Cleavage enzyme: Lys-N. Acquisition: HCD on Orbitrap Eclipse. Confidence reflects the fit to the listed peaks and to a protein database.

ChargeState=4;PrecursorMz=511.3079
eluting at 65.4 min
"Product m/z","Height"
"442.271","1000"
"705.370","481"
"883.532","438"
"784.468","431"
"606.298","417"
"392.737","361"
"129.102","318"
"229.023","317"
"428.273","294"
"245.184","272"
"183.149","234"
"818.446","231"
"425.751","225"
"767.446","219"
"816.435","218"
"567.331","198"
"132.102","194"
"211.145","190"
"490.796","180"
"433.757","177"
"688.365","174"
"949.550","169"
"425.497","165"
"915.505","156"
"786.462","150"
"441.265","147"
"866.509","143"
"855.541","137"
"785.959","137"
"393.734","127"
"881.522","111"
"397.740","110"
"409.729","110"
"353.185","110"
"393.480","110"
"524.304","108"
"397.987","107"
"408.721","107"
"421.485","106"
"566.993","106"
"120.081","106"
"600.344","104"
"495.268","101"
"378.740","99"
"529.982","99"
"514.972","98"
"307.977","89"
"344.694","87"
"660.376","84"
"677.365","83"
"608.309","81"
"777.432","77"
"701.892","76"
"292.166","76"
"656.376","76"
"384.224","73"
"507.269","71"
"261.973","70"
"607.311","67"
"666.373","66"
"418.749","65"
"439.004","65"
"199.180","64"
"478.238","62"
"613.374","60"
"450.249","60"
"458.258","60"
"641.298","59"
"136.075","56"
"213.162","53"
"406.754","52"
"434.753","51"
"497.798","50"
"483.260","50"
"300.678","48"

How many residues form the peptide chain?
Peptide length = 18 residues.

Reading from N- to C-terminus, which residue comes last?
Leucine or isoleucine [L/I].

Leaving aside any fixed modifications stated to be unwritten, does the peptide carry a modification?
No modifications to list.

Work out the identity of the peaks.
442.271 (b8 2+) | 705.370 (internal-PKDHQV) | 883.532 (b8) | 784.468 (b7) | 606.298 (internal-PKDHQ) | 392.737 (b7 2+) | 245.184 (y2) | 767.446 (b7-NH3) | 567.331 (b15 3+ 13C) | 132.102 (y1) | 490.796 (b9 2+) | 433.757 (b8-NH3 2+) | 949.550 (y8) | 786.462 (b14 2+ 13C) | 866.509 (b8-NH3) | 855.541 (a8) | 785.959 (b14 2+) | 524.304 (b14 3+) | 566.993 (b15 3+) | 600.344 (b5) | 777.432 (b14-NH3 2+) | 292.166 (b5-NH3 2+) | 384.224 (b7-NH3 2+) | 478.238 (internal-PKDH) | 300.678 (b5 2+)

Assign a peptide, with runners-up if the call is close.
KLRSDIAVPIPKDHQVLI
Estimated probability: 99%

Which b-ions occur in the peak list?
b5, b7, b8, b9, b14 and b15.

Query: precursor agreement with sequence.
Error -1.1 ppm vs. calculated m/z 511.3085.